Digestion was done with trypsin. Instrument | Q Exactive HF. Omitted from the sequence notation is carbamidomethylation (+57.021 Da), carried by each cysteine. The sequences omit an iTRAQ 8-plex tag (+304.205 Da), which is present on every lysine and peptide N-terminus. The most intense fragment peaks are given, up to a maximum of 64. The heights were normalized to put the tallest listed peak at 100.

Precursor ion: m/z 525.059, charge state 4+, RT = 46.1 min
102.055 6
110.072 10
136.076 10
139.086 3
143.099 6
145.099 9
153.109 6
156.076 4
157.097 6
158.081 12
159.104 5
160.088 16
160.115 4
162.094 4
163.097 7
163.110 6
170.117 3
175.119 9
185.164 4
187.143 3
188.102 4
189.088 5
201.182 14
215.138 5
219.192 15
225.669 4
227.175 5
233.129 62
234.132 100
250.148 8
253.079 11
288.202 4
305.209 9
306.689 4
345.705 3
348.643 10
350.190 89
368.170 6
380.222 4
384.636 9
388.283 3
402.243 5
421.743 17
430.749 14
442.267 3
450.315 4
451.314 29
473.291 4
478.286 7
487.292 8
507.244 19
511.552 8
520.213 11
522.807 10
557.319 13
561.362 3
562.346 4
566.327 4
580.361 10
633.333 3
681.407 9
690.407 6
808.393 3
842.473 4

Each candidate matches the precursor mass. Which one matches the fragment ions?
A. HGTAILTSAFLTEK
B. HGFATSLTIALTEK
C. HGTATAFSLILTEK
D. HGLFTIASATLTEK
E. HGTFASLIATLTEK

Option D: HGLFTIASATLTEK. Number of matched b and y ions: 5 for A, 5 for B, 5 for C, 11 for D and 6 for E.

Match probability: 0.99
Annotated peaks: imm. E 102.055 | imm. H 110.072 | b2++ 250.148 | cleaved tag 305.209 | b3++ 306.689 | b4++ 380.222 | b5-H2O++ 421.743 | b5++ 430.749 | b1+ 442.267 | y1+ 451.314 | b6-H2O++ 478.286 | b6++ 487.292 | b7++ 522.807 | b8-H2O++ 557.319 | y2-H2O+ 562.346 | b8++ 566.327 | y2+ 580.361 | y3+ 681.407 | b5-H2O+ 842.473